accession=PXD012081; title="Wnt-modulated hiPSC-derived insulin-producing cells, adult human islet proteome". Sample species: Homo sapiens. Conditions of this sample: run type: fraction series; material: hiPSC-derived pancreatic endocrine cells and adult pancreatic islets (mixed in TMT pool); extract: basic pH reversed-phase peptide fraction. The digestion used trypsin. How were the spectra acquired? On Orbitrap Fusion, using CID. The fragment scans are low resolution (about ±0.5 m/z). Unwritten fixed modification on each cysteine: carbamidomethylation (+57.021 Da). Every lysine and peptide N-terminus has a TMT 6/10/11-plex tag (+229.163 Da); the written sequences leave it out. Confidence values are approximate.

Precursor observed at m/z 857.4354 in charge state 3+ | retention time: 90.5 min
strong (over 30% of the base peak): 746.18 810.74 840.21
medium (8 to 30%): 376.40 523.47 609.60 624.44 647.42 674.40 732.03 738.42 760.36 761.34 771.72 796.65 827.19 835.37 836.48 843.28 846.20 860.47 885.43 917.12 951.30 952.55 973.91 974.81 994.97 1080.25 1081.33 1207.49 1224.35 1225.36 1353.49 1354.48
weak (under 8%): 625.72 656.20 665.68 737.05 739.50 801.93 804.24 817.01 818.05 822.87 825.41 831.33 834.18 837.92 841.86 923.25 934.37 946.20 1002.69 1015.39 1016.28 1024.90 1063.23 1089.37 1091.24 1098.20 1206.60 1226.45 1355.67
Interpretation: ASQMIVSYDEHEVNNTFK
Probability: 0.99
Molecular formula: C107[13C]8H178N26[15N]2O36S | Calculated monoisotopic mass: 2569.2888 Da | Precursor error: -1.7 ppm | Intensity explained: 48% | Backbone bonds with an ion: 9 of 17 | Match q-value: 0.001 | From protein: Rap1 GTPase-activating protein 2 (RAP1GAP2, Q684P5) | Measured neutral mass: 2569.284 Da
What each peak is: {"y(1)": 376.40, "y(2)": 523.47, "y(8)(2+)": 609.60, "y(3)": 624.44, "b(4)": 647.42, "y(4)": 738.42, "y(4)+i": 739.50, "b(11)(2+)": 746.18, "b(5)": 760.36, "b(5)+i": 761.34, "b(12)(2+)": 810.74, "y(5)-NH3": 835.37, "y(5)-NH3+i": 836.48, "b(14)(2+)": 917.12, "y(6)-NH3": 934.37, "y(6)": 951.30, "b(15)(2+)": 973.91, "b(16)-H2O(2+)": 1015.39, "b(17)(2+)": 1098.20, "b(9)-H2O": 1206.60, "b(10)": 1353.49, "b(10)+i": 1354.48}